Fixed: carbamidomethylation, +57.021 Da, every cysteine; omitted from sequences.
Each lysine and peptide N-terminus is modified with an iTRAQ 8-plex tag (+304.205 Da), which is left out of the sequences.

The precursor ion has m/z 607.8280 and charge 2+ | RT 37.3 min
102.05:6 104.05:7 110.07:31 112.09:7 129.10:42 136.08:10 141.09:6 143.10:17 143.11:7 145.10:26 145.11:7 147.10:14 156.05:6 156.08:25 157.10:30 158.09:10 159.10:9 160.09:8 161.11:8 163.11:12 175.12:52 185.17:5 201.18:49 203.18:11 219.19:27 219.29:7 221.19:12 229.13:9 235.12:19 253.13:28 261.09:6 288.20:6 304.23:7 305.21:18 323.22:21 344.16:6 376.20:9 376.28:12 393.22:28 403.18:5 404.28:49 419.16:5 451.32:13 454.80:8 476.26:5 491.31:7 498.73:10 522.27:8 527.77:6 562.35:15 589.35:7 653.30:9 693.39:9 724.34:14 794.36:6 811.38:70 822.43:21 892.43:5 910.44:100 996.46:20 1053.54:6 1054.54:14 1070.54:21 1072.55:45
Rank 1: VSAMEFAR
Posterior probability: 0.99
Modified residues: only the fixed ones; Elemental formula: C46[13C]7H87N14[15N]O15S; Monoisotopic mass: 1213.6432 Da; Share of listed intensity explained: 33%; Bond coverage: 6 of 7; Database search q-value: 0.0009; Protein match: Dihydropyrimidine dehydrogenase [NADP(+)] (C7M84_010710, A0A3R7MVW4); Position in protein: 416-423; Protein's organism: Penaeus vannamei; Order not fixed by the main ion series: F6-A7
Peak labels: 102.05 [imm(E)] | 104.05 [imm(M)] | 112.09 [imm(R-NH3)] | 158.09 [y1-NH3] | 175.12 [y1] | 229.13 [y2-NH3] | 305.21 [cleaved tag] | 376.20 [y3-NH3] | 376.28 [a1] | 393.22 [y3] | 404.28 [b1] | 419.16 [SAME internal] | 491.31 [b2] | 522.27 [y4] | 562.35 [b3] | 653.30 [y5] | 693.39 [b4] | 724.34 [y6] | 811.38 [y7] | 822.43 [b5]

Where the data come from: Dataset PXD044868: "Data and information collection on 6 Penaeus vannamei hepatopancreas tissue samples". The sample was sourced from Penaeus vannamei. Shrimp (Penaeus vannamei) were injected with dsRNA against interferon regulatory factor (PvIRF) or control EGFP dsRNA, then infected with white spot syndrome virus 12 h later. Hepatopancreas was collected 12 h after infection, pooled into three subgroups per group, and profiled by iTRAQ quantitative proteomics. Experimental condition: material: hepatopancreas; treatment: white spot syndrome virus infection; time: 12 h post infection. Proteins were digested with trypsin. Acquired on Q Exactive HF.